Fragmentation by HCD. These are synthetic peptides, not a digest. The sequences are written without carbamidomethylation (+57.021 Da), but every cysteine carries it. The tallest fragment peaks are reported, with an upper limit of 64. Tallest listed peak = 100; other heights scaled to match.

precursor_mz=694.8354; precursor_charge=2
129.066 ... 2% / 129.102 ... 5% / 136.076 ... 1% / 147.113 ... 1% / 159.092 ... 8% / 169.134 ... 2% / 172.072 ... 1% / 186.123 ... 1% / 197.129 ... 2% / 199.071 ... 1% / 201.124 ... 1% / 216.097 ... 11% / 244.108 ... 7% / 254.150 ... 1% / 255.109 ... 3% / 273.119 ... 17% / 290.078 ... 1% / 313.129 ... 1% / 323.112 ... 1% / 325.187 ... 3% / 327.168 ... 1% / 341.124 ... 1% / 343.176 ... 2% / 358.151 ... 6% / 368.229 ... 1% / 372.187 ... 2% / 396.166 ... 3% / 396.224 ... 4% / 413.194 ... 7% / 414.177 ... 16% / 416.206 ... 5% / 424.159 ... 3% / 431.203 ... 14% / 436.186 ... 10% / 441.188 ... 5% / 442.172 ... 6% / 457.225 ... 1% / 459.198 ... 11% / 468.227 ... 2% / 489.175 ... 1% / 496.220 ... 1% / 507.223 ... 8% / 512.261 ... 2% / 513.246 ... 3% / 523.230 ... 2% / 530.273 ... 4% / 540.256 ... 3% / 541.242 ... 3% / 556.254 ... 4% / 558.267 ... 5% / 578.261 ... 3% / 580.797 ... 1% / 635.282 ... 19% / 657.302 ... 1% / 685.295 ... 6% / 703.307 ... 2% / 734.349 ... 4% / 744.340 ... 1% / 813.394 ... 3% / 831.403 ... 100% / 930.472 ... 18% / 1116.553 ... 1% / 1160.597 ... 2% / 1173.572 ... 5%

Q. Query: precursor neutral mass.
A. Computed: 1387.656 Da. Method: (m/z − 1.00728) × 2.

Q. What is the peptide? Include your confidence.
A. {"TNGWVPVGAACEK": "99%"}

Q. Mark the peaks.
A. [(129.07, "internal-GA"), (129.10, "y1-H2O"), (147.11, "y1"), (159.09, "W immonium"), (169.13, "internal-VP-CO"), (172.07, "internal-NG"), (197.13, "internal-VP"), (199.07, "b2-NH3"), (216.10, "b2"), (244.11, "internal-GW"), (254.15, "internal-PVG"), (255.11, "b3-H2O"), (273.12, "b3"), (290.08, "internal-CE"), (325.19, "internal-PVGA"), (343.18, "internal-GWV"), (358.15, "internal-NGW"), (396.22, "internal-PVGAA"), (416.21, "y8 2+"), (431.20, "a4"), (436.19, "y3"), (441.19, "b4-H2O"), (442.17, "b4-NH3"), (457.23, "y9-NH3 2+"), (459.20, "b4"), (507.22, "y4"), (530.27, "a5"), (540.26, "b5-H2O"), (541.24, "b5-NH3"), (556.25, "internal-PVGAAC"), (558.27, "b5"), (578.26, "y5"), (635.28, "y6"), (734.35, "y7"), (813.39, "y8-H2O"), (831.40, "y8"), (930.47, "y9"), (1116.55, "y10"), (1173.57, "y11")]